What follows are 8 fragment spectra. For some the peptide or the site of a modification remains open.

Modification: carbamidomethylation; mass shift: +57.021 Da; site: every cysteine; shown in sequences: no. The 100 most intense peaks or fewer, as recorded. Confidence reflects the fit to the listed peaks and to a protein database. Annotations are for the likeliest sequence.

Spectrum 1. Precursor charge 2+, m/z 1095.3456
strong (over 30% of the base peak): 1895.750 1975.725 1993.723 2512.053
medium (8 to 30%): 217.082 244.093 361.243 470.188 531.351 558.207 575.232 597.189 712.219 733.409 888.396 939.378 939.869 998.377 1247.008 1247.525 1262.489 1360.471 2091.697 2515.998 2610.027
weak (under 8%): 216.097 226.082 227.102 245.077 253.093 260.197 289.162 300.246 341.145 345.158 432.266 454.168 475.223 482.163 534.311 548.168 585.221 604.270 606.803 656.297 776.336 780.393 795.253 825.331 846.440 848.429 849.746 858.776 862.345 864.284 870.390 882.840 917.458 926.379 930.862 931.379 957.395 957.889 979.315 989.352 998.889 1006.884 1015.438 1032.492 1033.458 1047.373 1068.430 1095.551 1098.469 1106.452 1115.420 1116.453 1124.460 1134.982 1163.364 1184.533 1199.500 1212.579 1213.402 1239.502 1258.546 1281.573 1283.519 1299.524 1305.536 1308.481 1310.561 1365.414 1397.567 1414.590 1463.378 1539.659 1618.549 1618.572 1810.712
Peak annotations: 531.351 y5+; 712.219 b7+; 733.409 y7+; 361.243 y3+; 597.189 b6+; 795.253 b8-H3PO4+; 482.163 b5+; 1199.500 y11-H3PO4+; 260.197 y2+; 454.168 a5+; 1015.438 y9+; 917.458 y9-H3PO4+; 848.429 y8+; 1032.492 y10-H3PO4+
Potential peptides: {"GGDDHDDT[+79.9663]S[+79.9663]DS[+79.9663]DSDGLTLK": "good"}

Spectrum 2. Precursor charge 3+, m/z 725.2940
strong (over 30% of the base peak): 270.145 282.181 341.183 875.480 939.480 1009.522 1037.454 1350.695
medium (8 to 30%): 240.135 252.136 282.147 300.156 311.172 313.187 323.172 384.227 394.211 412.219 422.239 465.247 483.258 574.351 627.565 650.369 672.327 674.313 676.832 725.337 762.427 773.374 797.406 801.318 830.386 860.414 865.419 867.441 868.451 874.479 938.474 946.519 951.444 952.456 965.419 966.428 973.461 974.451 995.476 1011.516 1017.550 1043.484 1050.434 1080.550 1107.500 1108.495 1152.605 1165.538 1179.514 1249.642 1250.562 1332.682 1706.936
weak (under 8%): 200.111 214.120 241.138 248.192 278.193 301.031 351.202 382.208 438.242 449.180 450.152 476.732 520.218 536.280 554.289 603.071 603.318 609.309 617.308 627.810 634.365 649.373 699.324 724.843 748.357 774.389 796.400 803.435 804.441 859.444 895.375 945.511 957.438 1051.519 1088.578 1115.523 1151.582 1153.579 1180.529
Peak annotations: nothing assigned
Potential peptides: no peptide assigned

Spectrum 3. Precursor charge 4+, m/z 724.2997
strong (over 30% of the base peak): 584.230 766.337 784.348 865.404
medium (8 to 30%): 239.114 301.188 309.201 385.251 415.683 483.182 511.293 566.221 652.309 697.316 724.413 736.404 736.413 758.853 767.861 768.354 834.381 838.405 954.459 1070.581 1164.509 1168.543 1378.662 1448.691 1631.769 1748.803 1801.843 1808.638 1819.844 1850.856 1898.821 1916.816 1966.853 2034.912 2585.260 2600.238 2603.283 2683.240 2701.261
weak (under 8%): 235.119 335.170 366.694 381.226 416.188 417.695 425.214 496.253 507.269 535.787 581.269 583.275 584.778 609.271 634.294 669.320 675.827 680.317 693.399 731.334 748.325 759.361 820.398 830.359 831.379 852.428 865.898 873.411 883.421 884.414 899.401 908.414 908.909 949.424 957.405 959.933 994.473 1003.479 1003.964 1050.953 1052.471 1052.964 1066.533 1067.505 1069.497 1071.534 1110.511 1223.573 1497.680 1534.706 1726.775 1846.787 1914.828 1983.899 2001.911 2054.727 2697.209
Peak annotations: 766.337 b7-H2O+; 584.230 b5+; 784.348 b7+; 865.404 b8-H2O+; 566.221 b5-H2O+; 697.316 b6+; 767.861 b15-H3PO4++; 1631.769 b16-H3PO4+; 239.114 b2+; 954.459 b9+; 1966.853 b19-H3PO4+; 483.182 b4+; 1378.662 b13+; 1164.509 y11-H3PO4+; 415.683 y7++; 381.226 y3+; 883.421 b8+; 507.269 y5-H3PO4+; 235.119 internal-PH; 669.320 a6+; 425.214 internal-SSLH; 1534.706 b15-H3PO4+; 366.694 y7-H3PO4++; 1110.511 b11-H2O+; 949.424 b18++; 416.188 y7++ M+1; 830.359 y7+; 957.405 y18-H3PO4++
Potential peptides: {"HTEDTISVASSLHSS[+79.9663]PPAS[+79.9663]PQGS[+79.9663]PHK": "fair", "HTEDTISVASSLHS[+79.9663]SPPAS[+79.9663]PQGS[+79.9663]PHK": "speculative", "HTEDTISVASS[+79.9663]LHSSPPAS[+79.9663]PQGS[+79.9663]PHK": "speculative", "HTEDTISVAS[+79.9663]SLHSSPPAS[+79.9663]PQGS[+79.9663]PHK": "speculative"}

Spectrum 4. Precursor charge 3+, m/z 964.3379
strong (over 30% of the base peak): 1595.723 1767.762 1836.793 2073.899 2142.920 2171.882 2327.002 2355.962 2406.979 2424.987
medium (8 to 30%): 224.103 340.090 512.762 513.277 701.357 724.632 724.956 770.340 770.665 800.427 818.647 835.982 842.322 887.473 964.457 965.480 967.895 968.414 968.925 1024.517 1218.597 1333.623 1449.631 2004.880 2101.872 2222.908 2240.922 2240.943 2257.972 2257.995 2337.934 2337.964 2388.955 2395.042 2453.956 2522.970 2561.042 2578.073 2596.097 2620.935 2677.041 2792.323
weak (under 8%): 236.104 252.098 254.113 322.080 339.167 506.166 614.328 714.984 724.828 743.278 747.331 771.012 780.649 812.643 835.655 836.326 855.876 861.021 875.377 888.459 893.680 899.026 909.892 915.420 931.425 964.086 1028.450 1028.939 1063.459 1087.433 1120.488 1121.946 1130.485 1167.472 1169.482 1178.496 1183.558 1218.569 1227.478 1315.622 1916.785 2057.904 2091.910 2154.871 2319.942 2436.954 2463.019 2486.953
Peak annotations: 1836.793 y18-H3PO4+; 1595.723 y15+; 1767.762 y17+; 1333.623 y13+; 513.277 y5+; 1218.597 y12+; 701.357 y7+; 2453.956 y23-H3PO4+; 1024.517 y10+; 512.762 y10++; 340.090 b3+; 800.427 y8+; 2620.935 y24-H3PO4+; 967.895 y18++; 875.377 y17-H2O++; 506.166 b5-H2O+; 855.876 y16++; 614.328 y6+; 724.828 y14++; 1227.478 y23-H3PO4++; 322.080 b3-H2O+; 339.167 b4-H3PO4+; 1315.622 y13-H2O+
Potential peptides: {"ATS[+79.9663]PSS[+79.9663]S[+79.9663]VS[+79.9663]GDFDDGHHSVSTPGPSR": "tentative", "AT[+79.9663]SPS[+79.9663]S[+79.9663]SVS[+79.9663]GDFDDGHHSVSTPGPSR": "speculative", "AT[+79.9663]SPS[+79.9663]SS[+79.9663]VS[+79.9663]GDFDDGHHSVSTPGPSR": "speculative", "AT[+79.9663]SPSS[+79.9663]S[+79.9663]VS[+79.9663]GDFDDGHHSVSTPGPSR": "speculative"}

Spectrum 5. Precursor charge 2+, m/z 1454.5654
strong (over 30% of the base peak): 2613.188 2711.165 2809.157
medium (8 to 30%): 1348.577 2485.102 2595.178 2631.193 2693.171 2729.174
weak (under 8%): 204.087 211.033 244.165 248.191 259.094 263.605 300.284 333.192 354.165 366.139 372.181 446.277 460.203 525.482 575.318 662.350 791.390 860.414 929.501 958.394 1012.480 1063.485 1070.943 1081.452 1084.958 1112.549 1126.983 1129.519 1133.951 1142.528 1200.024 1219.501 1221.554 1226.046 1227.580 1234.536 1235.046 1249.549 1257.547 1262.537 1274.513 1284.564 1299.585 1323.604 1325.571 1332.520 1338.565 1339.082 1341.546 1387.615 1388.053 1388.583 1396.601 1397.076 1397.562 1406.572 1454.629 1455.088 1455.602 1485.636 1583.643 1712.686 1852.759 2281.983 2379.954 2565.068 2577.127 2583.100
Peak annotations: 1325.571 b11+; 1227.580 b11-H3PO4+; 460.203 b4+; 333.192 y2+; 662.350 y5+; 860.414 y7-H3PO4+; 446.277 y3+; 1583.643 b13+; 1852.759 b16-H3PO4+; 1112.549 b10-H3PO4+; 1712.686 b14+; 791.390 y6+; 929.501 b8+; 958.394 y7+; 575.318 y4+; 1341.546 y22-H3PO4++; 1332.520 b22-H3PO4++
Potential peptides: {"KSEDSLLRNS[+79.9663]DEEES[+79.9663]AS[+79.9663]ESELWK": "fair", "KSEDS[+79.9663]LLRNSDEEES[+79.9663]AS[+79.9663]ESELWK": "speculative"}

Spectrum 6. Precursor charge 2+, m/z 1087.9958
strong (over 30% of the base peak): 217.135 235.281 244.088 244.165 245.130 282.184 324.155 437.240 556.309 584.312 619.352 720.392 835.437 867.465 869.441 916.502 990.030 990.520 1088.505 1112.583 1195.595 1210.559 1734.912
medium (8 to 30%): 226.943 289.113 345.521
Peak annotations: 1210.559 y10+; 1112.583 y10-H3PO4+; 867.465 b8-H3PO4+; 835.437 y7+; 584.312 b5+; 217.135 a2+; 437.240 internal-PPEI; 244.165 y2+; 245.130 b2+; 324.155 internal-PPE
Potential peptides: {"FPPEIT[+79.9663]VTPPT[+79.9663]PTLLS[+79.9663]PK": "tentative", "FPPEITVT[+79.9663]PPT[+79.9663]PTLLS[+79.9663]PK": "speculative"}

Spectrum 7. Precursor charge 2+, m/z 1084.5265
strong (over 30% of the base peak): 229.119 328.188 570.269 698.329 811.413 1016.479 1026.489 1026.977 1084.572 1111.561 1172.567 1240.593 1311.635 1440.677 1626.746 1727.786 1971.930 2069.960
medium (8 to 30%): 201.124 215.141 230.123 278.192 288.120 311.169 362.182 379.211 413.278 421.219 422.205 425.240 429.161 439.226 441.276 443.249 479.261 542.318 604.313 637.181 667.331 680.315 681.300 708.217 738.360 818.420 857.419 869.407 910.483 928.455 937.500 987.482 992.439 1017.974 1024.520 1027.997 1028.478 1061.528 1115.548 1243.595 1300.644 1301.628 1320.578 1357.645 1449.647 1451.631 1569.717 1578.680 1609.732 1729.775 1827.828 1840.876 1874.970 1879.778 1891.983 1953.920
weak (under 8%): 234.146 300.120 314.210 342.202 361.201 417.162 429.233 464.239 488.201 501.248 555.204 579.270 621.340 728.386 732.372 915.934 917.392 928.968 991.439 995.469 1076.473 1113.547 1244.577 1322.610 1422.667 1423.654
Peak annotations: 1626.746 y14+; 1727.786 y15+; 229.119 b2+; 328.188 b3+; 1240.593 y10+; 1111.561 y9+; 1311.635 y11+; 811.413 y6+; 1026.489 y18-NH3++; 570.269 y4+; 1440.677 y12+; 698.329 y5+; 311.169 y2+; 681.300 y5-NH3+; 910.483 y7+; 1569.717 y13+; 1024.520 y8+; 928.455 b9+; 441.276 b4+; 201.124 a2+; 1357.645 b13+; 439.226 y3+; 421.219 y3-H2O+; 1840.876 y16+; 422.205 y3-NH3+; 215.141 internal-IT; 443.249 internal-EVIT; 413.278 a4+; 542.318 b5+; 230.123 b2+ M+1; 857.419 b8+; 288.120 internal-TGE; 1609.732 y14-NH3+; 417.162 internal-TGEE; 728.386 b7+; 501.248 internal-LQMQ; 342.202 internal-EVI; 1423.654 y12-NH3+; 1422.667 y12-H2O+; 314.210 internal-VIT
Potential peptides: {"VEVITGEEAESNVLQMQCK[+4.0251]": "firm"}

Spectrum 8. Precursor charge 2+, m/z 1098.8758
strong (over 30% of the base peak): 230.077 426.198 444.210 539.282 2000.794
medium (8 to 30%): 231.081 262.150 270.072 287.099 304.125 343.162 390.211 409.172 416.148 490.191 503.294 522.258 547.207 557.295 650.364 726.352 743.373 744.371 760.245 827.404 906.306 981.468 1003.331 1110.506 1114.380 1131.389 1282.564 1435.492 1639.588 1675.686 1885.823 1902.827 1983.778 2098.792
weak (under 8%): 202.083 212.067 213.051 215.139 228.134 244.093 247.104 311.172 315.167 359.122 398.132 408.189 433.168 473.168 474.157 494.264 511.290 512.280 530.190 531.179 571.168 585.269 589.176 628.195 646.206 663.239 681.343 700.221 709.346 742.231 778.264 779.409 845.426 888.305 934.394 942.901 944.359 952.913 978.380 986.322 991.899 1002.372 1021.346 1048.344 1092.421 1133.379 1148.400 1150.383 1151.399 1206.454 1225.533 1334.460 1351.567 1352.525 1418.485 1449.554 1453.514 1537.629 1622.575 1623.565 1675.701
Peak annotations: 390.211 y3+; 1110.506 y9+; 981.468 y8+; 650.364 y5+; 262.150 y2+; 503.294 y4+; 1282.564 y11+; 779.409 y6+; 1351.567 y12-H3PO4+; 228.134 b2+; 1537.629 y14-H3PO4+; 1225.533 y10+; 1449.554 y12+
Potential peptides: {"INS[+79.9663]S[+79.9663]GES[+79.9663]GDESDEFLQSR": "fair"}

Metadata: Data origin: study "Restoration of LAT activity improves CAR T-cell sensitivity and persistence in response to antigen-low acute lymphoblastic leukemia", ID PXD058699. Organism: Homo sapiens. The study asks why CD22BBz CAR T-cells respond poorly to antigen-low leukemia, using SILAC phosphoproteomics. CD22BBz CAR Jurkat cells were co-incubated for 15 minutes with NALM6 cells expressing wild-type or low CD22. Heavy and light CAR-Jurkat cells were mixed per replicate, with label-flip in two of four replicates. Digestion: trypsin. The instrument used was Q Exactive HF-X. These are deconvoluted peaks, so an ion of higher charge, the precursor included, can appear at its 1+ m/z.